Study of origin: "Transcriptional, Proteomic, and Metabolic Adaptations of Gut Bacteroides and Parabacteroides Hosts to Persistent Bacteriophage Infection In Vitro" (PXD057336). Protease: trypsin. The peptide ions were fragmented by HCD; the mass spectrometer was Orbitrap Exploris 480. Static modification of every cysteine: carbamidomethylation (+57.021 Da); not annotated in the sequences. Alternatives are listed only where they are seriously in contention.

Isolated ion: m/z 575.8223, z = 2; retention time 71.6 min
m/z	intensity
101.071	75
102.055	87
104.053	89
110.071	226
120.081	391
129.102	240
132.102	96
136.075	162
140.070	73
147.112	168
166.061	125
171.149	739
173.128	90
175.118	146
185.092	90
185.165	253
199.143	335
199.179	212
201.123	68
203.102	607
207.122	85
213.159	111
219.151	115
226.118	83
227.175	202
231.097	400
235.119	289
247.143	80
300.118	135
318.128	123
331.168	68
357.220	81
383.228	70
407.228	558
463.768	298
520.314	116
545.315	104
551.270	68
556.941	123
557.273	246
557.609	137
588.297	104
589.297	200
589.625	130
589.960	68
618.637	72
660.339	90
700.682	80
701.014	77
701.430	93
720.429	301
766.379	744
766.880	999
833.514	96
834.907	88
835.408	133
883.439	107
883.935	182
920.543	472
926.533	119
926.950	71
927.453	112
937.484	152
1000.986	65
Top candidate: TESISLLPYK, near certain
Mods: none
Matched intensity: 28%
Bond coverage: 6 of 9
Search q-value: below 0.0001
Ions assigned: 203.102 [a2]; 407.228 [y3]; 920.543 [y8]; 231.097 [b2]; 720.429 [y6]; 129.102 [y1-18]; 147.112 [y1]; 136.075 [imm(Y)]; 300.118 [b3-18]; 318.128 [b3]; 520.314 [y4]; 833.514 [y7]; 102.055 [imm(E)]